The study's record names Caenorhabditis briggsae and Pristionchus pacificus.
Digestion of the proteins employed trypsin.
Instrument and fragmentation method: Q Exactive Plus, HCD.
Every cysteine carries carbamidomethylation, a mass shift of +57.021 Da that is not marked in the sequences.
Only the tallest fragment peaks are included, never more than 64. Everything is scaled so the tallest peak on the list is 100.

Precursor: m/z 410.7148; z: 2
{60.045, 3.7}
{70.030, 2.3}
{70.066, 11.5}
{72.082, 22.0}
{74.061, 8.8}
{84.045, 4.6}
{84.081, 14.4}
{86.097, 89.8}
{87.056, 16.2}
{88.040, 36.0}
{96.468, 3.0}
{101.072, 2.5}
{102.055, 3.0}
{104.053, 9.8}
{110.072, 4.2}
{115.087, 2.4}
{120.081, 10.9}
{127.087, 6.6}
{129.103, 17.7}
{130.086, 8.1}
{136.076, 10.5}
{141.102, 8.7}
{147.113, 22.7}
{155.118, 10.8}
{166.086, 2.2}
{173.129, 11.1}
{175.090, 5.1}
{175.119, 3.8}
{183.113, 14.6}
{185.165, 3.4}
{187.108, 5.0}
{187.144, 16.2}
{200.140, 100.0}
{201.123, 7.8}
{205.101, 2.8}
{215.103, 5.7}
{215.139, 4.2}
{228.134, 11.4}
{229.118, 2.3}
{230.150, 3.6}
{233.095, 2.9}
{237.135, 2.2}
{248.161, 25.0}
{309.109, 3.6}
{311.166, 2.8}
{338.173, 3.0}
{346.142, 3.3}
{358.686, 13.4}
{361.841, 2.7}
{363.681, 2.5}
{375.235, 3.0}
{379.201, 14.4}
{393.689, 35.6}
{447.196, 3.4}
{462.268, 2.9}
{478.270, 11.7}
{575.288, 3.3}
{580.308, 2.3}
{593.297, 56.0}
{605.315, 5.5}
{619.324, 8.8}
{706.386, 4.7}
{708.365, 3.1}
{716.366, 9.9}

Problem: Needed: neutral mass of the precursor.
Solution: The calculation (m/z − 1.00728) × 2 returns 819.415 Da.

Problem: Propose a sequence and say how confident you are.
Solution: NIDVMTK
ID confidence: 99%
Could also be: none close

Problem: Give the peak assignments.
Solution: 147.113 -> y1, 248.161 -> y2, 379.201 -> y3, 478.270 -> y4, 593.297 -> y5, 706.386 -> y6, 228.134 -> b2, 129.103 -> y1-H2O, 130.086 -> y1-NH3, 230.150 -> y2-H2O, 575.288 -> y5-H2O, 87.056 -> a1, 200.140 -> a2, 187.108 -> DV-CO internal, 201.123 -> ID-CO internal, 205.101 -> MT-CO internal, 215.103 -> DV internal, 229.118 -> ID internal, 233.095 -> MT internal, 346.142 -> DVM internal, 72.082 -> imm V, 74.061 -> imm T, 84.081 -> imm K-NH3, 86.097 -> imm L/I, 88.040 -> imm D, 104.053 -> imm M

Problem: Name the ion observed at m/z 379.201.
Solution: The ion observed at m/z 379.201 is y3. It represents the last 3 residues (MTK), charge 1+.

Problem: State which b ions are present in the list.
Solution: b2.